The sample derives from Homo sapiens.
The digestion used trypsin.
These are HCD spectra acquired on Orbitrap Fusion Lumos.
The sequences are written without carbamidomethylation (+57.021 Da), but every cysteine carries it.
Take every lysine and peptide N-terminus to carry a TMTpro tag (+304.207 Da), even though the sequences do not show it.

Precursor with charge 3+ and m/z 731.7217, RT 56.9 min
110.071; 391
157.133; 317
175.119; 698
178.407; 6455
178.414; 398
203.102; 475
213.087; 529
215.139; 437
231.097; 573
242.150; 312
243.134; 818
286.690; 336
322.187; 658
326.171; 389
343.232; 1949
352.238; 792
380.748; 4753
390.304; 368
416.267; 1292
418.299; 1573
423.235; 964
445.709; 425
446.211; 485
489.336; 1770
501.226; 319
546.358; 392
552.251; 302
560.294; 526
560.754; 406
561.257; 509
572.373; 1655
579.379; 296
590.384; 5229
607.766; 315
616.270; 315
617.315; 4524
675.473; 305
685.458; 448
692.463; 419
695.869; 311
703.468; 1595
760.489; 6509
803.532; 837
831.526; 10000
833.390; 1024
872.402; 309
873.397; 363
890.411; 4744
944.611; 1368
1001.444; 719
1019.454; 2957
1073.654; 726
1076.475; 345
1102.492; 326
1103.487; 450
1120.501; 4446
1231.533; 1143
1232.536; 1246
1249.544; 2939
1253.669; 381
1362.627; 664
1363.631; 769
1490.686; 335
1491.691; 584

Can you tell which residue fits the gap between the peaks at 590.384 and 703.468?
Gap of 113.084 observed, consistent with residue mass 113.084 for leucine or isoleucine (L/I).

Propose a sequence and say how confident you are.
LATLGALETEGTDGHTFR
Certainty: secure
Next best: -

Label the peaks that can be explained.
110.071 (imm. H), 175.119 (y1), 203.102 (int ET-CO), 213.087 (int ET-H2O), 215.139 (int TL), 231.097 (int ET), 242.150 (int LGA), 243.134 (int LE), 322.187 (y2), 390.304 (a1), 418.299 (b1), 423.235 (y3), 445.709 (y8++), 446.211 (y8++ isotope), 489.336 (b2), 501.226 (y9-H2O++), 560.294 (y4), 560.754 (y10++), 561.257 (y10++ isotope), 572.373 (b3-H2O), 590.384 (b3), 616.270 (y11-H2O++), 617.315 (y5), 675.473 (a4), 685.458 (b4-H2O), 703.468 (b4), 760.489 (b5), 803.532 (a6), 831.526 (b6), 833.390 (y7), 872.402 (y8-H2O), 890.411 (y8), 944.611 (b7), 1001.444 (y9-H2O), 1019.454 (y9), 1073.654 (b8), 1102.492 (y10-H2O), 1120.501 (y10), 1231.533 (y11-H2O), 1232.536 (y11-H2O isotope), 1249.544 (y11), 1362.627 (y12), 1363.631 (y12 isotope), 1490.686 (y14), 1491.691 (y14 isotope)

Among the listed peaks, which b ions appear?
b1, b2, b3, b4, b5, b6, b7 and b8.

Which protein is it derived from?
Nucleoside diphosphate phosphatase ENTPD5 (ENTPD5, O75356), residues 252 to 269.